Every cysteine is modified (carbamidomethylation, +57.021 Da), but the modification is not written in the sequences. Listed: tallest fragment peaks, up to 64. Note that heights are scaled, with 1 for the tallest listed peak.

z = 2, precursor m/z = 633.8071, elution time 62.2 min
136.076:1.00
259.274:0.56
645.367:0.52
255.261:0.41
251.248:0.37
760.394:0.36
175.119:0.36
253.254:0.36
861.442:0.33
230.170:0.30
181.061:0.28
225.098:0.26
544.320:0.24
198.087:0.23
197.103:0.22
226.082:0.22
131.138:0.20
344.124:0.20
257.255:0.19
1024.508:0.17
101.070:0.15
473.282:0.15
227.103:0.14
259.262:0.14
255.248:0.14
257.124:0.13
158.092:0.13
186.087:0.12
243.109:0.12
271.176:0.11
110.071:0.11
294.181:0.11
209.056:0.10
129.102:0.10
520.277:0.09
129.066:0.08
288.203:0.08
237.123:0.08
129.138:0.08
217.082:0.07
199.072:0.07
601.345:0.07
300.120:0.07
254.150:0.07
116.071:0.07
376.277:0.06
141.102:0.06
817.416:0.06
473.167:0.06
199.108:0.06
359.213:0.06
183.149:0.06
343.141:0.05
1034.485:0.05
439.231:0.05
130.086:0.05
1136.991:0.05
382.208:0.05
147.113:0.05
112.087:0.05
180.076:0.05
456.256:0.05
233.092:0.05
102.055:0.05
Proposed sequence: QNYTDTAGQLR, 0.99
PTMs: none | Monoisotopic mass: 1265.6000 Da | Precursor error: -0.3 ppm | Share of listed intensity explained: 46% | Bonds covered: 8 of 10
Labelled peaks: 175.12 = y1 | 288.20 = y2 | 473.28 = y4 | 544.32 = y5 | 645.37 = y6 | 760.39 = y7 | 861.44 = y8 | 1024.51 = y9 | 243.11 = b2 | 158.09 = y1-NH3 | 271.18 = y2-NH3 | 456.26 = y4-NH3 | 225.10 = b2-H2O | 226.08 = b2-NH3 | 101.07 = a1 | 129.07 = internal AG | 186.09 = internal GQ | 199.07 = internal TD-H2O | 217.08 = internal TD | 257.12 = internal AGQ | 112.09 = immonium R-NH3 | 136.08 = immonium Y

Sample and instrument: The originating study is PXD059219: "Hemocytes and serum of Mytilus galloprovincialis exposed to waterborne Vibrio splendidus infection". The sample is from Mytilus galloprovincialis. Experimental condition: run type: fraction series; material: hemocytes; tmt mix: 5 control and 5 Vibrio splendidus infected pools; fraction: high pH fraction 1. The sample was digested using trypsin. The measurements were made on LTQ Orbitrap Elite.